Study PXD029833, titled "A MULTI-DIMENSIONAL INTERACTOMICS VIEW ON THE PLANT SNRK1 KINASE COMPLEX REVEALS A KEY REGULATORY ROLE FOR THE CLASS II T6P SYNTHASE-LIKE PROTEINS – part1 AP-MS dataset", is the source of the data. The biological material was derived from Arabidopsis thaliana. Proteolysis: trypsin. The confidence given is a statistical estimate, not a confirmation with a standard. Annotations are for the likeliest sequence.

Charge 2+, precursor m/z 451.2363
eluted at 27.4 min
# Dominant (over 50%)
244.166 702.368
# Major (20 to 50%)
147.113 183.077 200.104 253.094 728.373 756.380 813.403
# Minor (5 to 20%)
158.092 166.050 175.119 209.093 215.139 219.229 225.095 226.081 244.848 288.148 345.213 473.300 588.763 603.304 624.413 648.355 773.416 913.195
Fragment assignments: 147.113 = y1; 244.166 = y2; 345.213 = y3; 603.304 = y5; 702.368 = y6; 200.104 = b2; 813.403 = y7-NH3; 183.077 = b2-NH3
First choice: AQVEETPK (0.98)
Matched intensity: 56%
Cleavages seen: 5 of 7
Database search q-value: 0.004
Order not shown by the fragments: A1-Q2